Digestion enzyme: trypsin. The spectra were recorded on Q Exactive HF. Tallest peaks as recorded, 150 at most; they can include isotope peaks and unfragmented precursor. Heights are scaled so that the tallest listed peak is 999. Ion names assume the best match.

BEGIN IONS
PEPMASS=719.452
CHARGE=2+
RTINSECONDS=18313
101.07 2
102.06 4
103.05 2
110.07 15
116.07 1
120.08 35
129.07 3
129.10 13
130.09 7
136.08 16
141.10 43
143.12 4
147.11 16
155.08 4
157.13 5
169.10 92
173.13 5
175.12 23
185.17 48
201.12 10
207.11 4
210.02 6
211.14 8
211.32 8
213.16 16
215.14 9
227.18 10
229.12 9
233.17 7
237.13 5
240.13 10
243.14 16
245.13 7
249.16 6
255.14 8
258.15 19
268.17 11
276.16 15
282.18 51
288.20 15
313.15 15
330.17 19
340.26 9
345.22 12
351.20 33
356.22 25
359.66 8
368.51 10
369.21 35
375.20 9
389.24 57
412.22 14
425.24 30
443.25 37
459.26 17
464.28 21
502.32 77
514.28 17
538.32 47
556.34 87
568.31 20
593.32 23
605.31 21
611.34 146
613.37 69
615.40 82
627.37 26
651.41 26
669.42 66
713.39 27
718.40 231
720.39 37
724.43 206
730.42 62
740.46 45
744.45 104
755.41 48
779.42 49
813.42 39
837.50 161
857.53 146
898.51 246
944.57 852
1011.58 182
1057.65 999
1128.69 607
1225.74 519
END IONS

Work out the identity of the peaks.
147.11 (y1 +K); 276.16 (y2 +E); 389.24 (y3 +L); 502.32 (y4 +L); 744.45 (y6 +EL); 857.53 (y7 +L); 944.57 (y8 +S); 1057.65 (y9 +L); 1128.69 (y10 +A); 1225.74 (y11 +P); 613.37 (y11^2); 213.16 (b2 +IV); 129.10 (y1-H2O); 130.09 (y1-NH3); 258.15 (y2-H2O); 556.34 (y10-NH3^2); 185.17 (a2); 141.10 (PA-CO internal); 169.10 (PA internal); 173.13 (LS-CO internal); 201.12 (LS internal); 215.14 (LE-CO internal); 227.18 (LL internal); 243.14 (LE internal); 268.17 (VPA internal); 282.18 (PAL internal); 330.17 (SLE internal); 340.26 (LLL internal); 356.22 (LEL internal); 369.21 (PALS internal); 443.25 (LSLE internal); 611.34 (PALSLE internal); 102.06 (imm. E)

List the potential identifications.
1) IVPALSLELLLEK, probability 99%

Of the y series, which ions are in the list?
y1, y2, y3, y4, y6, y7, y8, y9, y10 and y11.